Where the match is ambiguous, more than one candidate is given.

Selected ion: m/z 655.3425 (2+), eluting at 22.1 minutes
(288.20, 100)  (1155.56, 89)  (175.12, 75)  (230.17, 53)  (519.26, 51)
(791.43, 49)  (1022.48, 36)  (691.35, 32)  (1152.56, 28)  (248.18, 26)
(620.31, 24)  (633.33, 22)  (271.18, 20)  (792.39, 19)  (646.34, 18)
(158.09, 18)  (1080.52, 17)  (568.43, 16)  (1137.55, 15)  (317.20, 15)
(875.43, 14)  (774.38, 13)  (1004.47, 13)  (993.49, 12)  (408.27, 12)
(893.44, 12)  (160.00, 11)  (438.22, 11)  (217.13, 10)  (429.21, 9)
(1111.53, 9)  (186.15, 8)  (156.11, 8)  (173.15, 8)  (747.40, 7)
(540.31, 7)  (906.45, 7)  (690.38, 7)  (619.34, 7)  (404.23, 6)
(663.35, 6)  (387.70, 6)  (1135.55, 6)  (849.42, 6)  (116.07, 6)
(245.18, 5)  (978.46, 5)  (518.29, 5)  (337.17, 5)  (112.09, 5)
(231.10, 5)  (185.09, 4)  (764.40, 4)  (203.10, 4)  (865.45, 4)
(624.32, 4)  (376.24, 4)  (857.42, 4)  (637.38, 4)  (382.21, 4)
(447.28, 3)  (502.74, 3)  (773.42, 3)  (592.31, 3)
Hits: {"[TMT6plex]-SSDTATTELR": 0.99}
Modifications: a TMT 6/10/11-plex tag on the N-terminus
Formula: C50[13C]4H93N14[15N]O22
Mass error: -1.5 ppm
Explained intensity: 63%
Bonds covered: 9 of 9
Protein: NIL domain-containing protein (Synpcc7942_0917, Q31PS2)
Protein positions: 2-11
Precursor neutral mass: 1308.670 Da
Order not fixed by the main ion series: none
Matched peaks: 112.09 -> R-NH3 immonium, 158.09 -> y(1)-NH3, 175.12 -> y(1), 185.09 -> internal TT-H2O, 203.10 -> internal TT, 230.17 -> cleaved tag, 231.10 -> internal TE, 271.18 -> y(2)-NH3, 288.20 -> y(2), 317.20 -> b(1), 376.24 -> a(2), 404.23 -> b(2), 518.29 -> y(4), 519.26 -> b(3), 592.31 -> a(4), 619.34 -> y(5), 620.31 -> b(4), 646.34 -> precursor-H2O²⁺, 663.35 -> a(5), 690.38 -> y(6), 691.35 -> b(5), 764.40 -> a(6), 773.42 -> y(7)-H2O, 774.38 -> b(6)-H2O, 791.43 -> y(7), 792.39 -> b(6), 865.45 -> a(7), 875.43 -> b(7)-H2O, 893.44 -> b(7), 906.45 -> y(8), 993.49 -> y(9), 1004.47 -> b(8)-H2O, 1022.48 -> b(8)

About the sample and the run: Species: Synechococcus elongatus PCC 7942 = FACHB-805. The sample: strain: PCC 7942; method: TMT labelling, nanoLC-MS/MS Q Exactive HF-X, HCD DDA; mixed conditions: uninduced, 2 h induced, 4 h induced degron system (3 replicates each). Peptides were generated by digestion with trypsin.